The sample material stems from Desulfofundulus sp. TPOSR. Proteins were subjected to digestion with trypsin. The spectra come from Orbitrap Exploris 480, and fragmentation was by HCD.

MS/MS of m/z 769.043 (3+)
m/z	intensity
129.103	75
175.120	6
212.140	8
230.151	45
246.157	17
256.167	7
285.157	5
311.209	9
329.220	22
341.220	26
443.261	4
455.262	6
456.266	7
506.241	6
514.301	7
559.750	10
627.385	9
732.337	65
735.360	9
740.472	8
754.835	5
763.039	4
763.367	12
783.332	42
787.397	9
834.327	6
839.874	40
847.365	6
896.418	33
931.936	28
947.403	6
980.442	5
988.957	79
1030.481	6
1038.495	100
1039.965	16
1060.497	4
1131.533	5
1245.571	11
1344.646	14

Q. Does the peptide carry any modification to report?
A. No reportable modification.

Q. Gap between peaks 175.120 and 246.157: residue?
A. Observed 71.037, residue mass 71.037, matched to alanine (A).

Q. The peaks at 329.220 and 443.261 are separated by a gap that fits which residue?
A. The separation is 114.041, consistent with asparagine (N) at residue mass 114.043.

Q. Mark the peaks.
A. 175.12 y(1), 212.14 b(2)-H2O, 230.15 b(2), 246.16 y(2), 285.16 internal VNA, 311.21 b(3)-H2O, 329.22 b(3), 443.26 b(4), 506.24 y(4), 514.30 b(5), 559.75 y(9)++, 627.39 b(6), 732.34 y(6), 735.36 y(20)+++, 740.47 b(7), 763.04 p-H2O+++, 763.37 p-NH3+++, 783.33 y(14)++, 787.40 b(15)++, 839.87 y(15)++, 847.37 y(7), 896.42 y(16)++, 931.94 y(17)++, 980.44 y(18)-NH3++, 988.96 y(18)++, 1030.48 b(19)++, 1038.50 y(19)++

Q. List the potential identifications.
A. TKVNALIGTSSDRDDPEMEAR
Reliability: 99%